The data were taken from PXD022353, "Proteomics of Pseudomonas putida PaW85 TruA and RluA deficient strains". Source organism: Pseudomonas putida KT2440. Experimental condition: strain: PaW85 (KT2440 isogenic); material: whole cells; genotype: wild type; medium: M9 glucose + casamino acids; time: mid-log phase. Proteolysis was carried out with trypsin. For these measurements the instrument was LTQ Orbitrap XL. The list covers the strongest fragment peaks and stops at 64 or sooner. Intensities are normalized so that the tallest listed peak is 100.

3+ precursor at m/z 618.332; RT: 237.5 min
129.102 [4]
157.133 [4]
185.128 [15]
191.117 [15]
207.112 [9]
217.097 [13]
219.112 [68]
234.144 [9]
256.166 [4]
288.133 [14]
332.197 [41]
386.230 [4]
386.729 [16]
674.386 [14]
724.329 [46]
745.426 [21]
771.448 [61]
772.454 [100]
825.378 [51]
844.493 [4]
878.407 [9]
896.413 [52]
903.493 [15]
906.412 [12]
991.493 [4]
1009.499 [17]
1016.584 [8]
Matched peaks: 234.144 = y2 +SK | 724.329 = y7 | 825.378 = y8 +T | 896.413 = y9 +A | 1009.499 = y10 +L | 674.386 = b7 | 745.426 = b8 +A | 844.493 = b9 +V | 129.102 = y1-H2O | 878.407 = y9-H2O | 991.493 = y10-H2O | 217.097 = b2-H2O | 288.133 = b3-H2O | 207.112 = a2 | 157.133 = AL-CO internal | 185.128 = AL internal | 256.166 = ALA internal
Likeliest peptide: FSALALAAVLATGC(+57.02)SSVSK
How sure: 90%
Other contenders: none
Mods: carbamidomethylation on C14
Calculated monoisotopic mass: 1851.9764 Da
Explained intensity: 46%
Bonds covered: 7 of 18
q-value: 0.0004
Stretches of unproven order: F1-A7, G13-V17, S18-K19